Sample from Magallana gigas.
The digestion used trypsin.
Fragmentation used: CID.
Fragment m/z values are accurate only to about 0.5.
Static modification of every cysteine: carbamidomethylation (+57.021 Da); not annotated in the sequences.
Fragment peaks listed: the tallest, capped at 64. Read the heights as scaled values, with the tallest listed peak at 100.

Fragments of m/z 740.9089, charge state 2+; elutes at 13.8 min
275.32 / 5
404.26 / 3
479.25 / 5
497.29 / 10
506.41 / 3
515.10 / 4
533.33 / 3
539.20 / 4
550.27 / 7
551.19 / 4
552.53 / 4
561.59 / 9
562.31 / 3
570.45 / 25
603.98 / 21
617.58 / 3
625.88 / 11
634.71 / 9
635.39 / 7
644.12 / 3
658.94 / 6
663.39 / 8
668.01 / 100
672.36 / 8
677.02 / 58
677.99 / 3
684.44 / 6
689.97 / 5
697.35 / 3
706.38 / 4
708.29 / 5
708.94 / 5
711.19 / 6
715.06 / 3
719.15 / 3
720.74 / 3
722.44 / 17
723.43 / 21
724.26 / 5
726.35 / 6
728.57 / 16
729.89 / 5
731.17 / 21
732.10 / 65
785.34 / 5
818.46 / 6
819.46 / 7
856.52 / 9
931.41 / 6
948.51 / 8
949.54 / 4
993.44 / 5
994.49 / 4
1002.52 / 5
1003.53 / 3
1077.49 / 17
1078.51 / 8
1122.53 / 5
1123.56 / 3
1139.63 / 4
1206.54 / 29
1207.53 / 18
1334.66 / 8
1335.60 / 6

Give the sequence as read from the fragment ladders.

In neutral form, the 2+ precursor at m/z 740.9089 has a mass of 1479.803 Da.

The y-ion series, read from the C-terminus, with a start of 19.018 (water plus a proton):
y2 275.32: +256.30 = possibly K/Q + K/Q
y3 404.26: +128.94 = E
y4 533.33: +129.07 = E
y6 818.46: +285.13 = a gap that may be E + R, or V + W (this step gives no order)
y8 1002.52: +184.06 = a gap that may be A + L/I, or P + S (this step gives no order)
y9 1139.63: +137.11 = H
Subtract the last y ion from the whole peptide (MH+): 341.18 = an unresolved gap

b-ion series, N-terminus onward, starting at 1.007 (a proton):
b(n) 479.25: +478.24 = an unresolved gap
b(n) 550.27: +71.02 = A
b(n) 663.39: +113.12 = L/I
b(n) 819.46: +156.07 = R
b(n) 948.51: +129.05 = E
b(n) 1077.49: +128.98 = E
b(n) 1206.54: +129.05 = E
b(n) 1334.66: +128.12 = K/Q
Between the last b ion and the whole peptide (MH+ - H2O): 128.14 = K/Q

Partial sequence: {341.18}HALREEE(K/Q)(K/Q). I and L are not distinguished.

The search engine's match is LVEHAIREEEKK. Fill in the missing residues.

341.18: LVE, 341.195 by calculation
The peptide's calculated mass is 1479.805 Da.

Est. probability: 0.99
Peak labels:
275.32 → y2
404.26 → y3
479.25 → b4
533.33 → y4
550.27 → b5
570.45 → y9^2+
603.98 → b10^2+
625.88 → y10-H2O^2+
634.71 → y10^2+
663.39 → b6
668.01 → b11^2+
684.44 → y11^2+
732.10 → precursor-H2O^2+
818.46 → y6
819.46 → b7
948.51 → b8
949.54 → b8 M+1
1002.52 → y8
1003.53 → y8 M+1
1077.49 → b9
1078.51 → b9 M+1
1122.53 → y9-NH3
1123.56 → y9-NH3 M+1
1139.63 → y9
1206.54 → b10
1207.53 → b10 M+1
1334.66 → b11
1335.60 → b11 M+1